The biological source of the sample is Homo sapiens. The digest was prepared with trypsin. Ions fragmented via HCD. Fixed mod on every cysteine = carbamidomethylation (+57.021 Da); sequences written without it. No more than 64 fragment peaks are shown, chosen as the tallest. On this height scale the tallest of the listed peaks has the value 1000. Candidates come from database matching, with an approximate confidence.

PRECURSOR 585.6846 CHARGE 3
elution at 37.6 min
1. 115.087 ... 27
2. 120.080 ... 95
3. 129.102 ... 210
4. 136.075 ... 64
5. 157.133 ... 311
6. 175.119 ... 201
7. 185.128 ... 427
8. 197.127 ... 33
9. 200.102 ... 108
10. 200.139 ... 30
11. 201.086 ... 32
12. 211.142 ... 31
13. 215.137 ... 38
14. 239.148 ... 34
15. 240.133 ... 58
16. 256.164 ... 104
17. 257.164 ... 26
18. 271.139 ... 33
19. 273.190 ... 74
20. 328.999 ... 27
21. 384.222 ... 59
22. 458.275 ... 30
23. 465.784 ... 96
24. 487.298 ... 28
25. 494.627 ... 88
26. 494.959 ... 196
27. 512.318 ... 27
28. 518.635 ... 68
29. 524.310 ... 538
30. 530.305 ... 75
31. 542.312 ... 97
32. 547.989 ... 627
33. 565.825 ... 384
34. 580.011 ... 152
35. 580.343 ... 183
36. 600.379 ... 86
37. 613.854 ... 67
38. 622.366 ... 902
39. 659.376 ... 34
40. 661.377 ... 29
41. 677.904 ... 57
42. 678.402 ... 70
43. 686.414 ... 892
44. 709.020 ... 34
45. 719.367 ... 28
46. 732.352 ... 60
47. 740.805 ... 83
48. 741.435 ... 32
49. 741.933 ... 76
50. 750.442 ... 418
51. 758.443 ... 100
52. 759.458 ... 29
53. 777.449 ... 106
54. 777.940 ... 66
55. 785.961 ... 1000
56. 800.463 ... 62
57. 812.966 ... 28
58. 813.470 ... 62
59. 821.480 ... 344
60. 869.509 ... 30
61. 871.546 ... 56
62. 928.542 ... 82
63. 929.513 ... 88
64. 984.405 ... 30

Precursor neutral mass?
1754.032 Da [(m/z − 1.00728) × 3].

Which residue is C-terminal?
Arginine, written R.

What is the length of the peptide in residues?
15 residues.

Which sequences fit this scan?
LAAQKLAERLNIKMR
Assignment confidence: confident, 99%

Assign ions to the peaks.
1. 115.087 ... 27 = ?
2. 120.080 ... 95 = ?
3. 129.102 ... 210 = ?
4. 136.075 ... 64 = ?
5. 157.133 ... 311 = a2
6. 175.119 ... 201 = y1
7. 185.128 ... 427 = b2
8. 197.127 ... 33 = ?
9. 200.102 ... 108 = internal AQ
10. 200.139 ... 30 = ?
11. 201.086 ... 32 = internal AE
12. 211.142 ... 31 = ?
13. 215.137 ... 38 = ?
14. 239.148 ... 34 = ?
15. 240.133 ... 58 = ?
16. 256.164 ... 104 = b3
17. 257.164 ... 26 = ?
18. 271.139 ... 33 = internal AAQ
19. 273.190 ... 74 = ?
20. 328.999 ... 27 = ?
21. 384.222 ... 59 = b4
22. 458.275 ... 30 = ?
23. 465.784 ... 96 = y7++
24. 487.298 ... 28 = ?
25. 494.627 ... 88 = ?
26. 494.959 ... 196 = ?
27. 512.318 ... 27 = b5
28. 518.635 ... 68 = ?
29. 524.310 ... 538 = y13+++
30. 530.305 ... 75 = y8++
31. 542.312 ... 97 = ?
32. 547.989 ... 627 = y14+++
33. 565.825 ... 384 = y9++
34. 580.011 ... 152 = parent-NH3+++
35. 580.343 ... 183 = parent-NH3+++ isotope
36. 600.379 ... 86 = ?
37. 613.854 ... 67 = y10-NH3++
38. 622.366 ... 902 = y10++
39. 659.376 ... 34 = ?
40. 661.377 ... 29 = y5
41. 677.904 ... 57 = y11-NH3++
42. 678.402 ... 70 = y11-NH3++ isotope
43. 686.414 ... 892 = y11++
44. 709.020 ... 34 = ?
45. 719.367 ... 28 = ?
46. 732.352 ... 60 = ?
47. 740.805 ... 83 = ?
48. 741.435 ... 32 = y12-H2O++
49. 741.933 ... 76 = y12-NH3++
50. 750.442 ... 418 = y12++
51. 758.443 ... 100 = ?
52. 759.458 ... 29 = ?
53. 777.449 ... 106 = y13-NH3++
54. 777.940 ... 66 = ?
55. 785.961 ... 1000 = y13++
56. 800.463 ... 62 = ?
57. 812.966 ... 28 = y14-NH3++
58. 813.470 ... 62 = ?
59. 821.480 ... 344 = y14++
60. 869.509 ... 30 = ?
61. 871.546 ... 56 = ?
62. 928.542 ... 82 = ?
63. 929.513 ... 88 = ?
64. 984.405 ... 30 = ?